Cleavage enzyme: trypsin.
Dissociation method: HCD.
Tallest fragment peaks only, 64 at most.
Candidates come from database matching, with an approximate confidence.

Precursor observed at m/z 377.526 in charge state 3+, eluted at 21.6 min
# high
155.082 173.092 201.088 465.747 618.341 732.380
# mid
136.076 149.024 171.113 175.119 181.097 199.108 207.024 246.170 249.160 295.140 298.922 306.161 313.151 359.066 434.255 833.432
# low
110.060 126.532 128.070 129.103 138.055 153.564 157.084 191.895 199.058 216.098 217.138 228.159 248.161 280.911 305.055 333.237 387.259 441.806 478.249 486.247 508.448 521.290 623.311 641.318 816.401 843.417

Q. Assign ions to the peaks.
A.
mz,ion
173.092,a2
618.341,y5
201.088,b2
732.380,y6
465.747,y8^2+
295.140,internal PTN-H2O
199.108,internal PT
171.113,internal PT-CO
833.432,y7
313.151,internal PTN
306.161,y2
181.097,internal PT-H2O
175.119,y1
434.255,y3
816.401,y7-NH3
521.290,y4
216.098,internal TN

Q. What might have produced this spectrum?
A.
1. AEPTNPSKMR, probability 99%

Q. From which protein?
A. Apoptosis-associated speck-like protein containing a CARD (PYCARD, Q9ULZ3), residues 151 to 160.

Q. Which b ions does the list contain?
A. b2.